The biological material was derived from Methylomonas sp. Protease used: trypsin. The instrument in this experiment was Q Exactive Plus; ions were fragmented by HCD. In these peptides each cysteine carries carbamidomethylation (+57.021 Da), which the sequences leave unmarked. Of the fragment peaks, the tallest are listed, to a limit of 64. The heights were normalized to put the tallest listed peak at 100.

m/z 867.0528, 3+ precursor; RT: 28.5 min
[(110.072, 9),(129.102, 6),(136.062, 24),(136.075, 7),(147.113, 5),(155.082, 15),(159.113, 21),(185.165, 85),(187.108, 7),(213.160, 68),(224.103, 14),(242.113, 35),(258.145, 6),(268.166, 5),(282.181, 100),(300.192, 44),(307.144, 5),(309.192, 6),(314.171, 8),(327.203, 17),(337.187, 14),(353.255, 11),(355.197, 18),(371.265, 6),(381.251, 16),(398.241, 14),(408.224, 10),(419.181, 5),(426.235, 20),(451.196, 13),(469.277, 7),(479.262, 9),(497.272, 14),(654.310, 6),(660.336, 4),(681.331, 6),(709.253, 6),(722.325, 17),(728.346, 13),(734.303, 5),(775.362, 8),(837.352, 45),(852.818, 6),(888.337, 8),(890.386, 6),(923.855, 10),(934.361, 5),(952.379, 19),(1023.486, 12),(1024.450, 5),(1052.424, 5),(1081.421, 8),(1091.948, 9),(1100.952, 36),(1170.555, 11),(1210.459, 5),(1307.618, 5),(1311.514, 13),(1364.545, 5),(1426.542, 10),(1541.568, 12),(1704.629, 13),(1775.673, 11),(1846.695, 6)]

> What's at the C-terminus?
Lysine (K).

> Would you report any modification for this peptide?
Yes, the peptide carries deamidation on N17.

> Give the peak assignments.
{"b3-H2O": 282.181, "a2": 185.165, "b2": 213.160, "y7": 837.352, "b3": 300.192, "y20²⁺": 1100.952, "internal-PGS": 242.113, "internal-VS-CO": 159.113, "internal-PGSLA": 426.235, "y8": 952.379, "internal-PGSL": 355.197, "y6": 722.325, "b4-H2O": 381.251, "internal-PG": 155.082, "internal-PGS-H2O": 224.103, "internal-PGSLAA": 497.272, "y14": 1704.629, "y11": 1311.514, "y4": 451.196, "y13": 1541.568, "y15": 1775.673, "y16²⁺": 923.855, "y12": 1426.542, "y20-H2O²⁺": 1091.948, "y15²⁺": 888.337, "y9": 1081.421, "internal-VS": 187.108, "imm Y": 136.075, "internal-GSL": 258.145, "y14²⁺": 852.818, "y1-H2O": 129.102, "y16": 1846.695, "y19²⁺": 1052.424, "y2": 307.144, "y8-H2O": 934.361, "y7²⁺": 419.181, "y10": 1210.459, "y1": 147.113}

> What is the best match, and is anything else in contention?
LVSVPGSLAAYDDTEEN(deam)DRDGSCK (confidence 99%)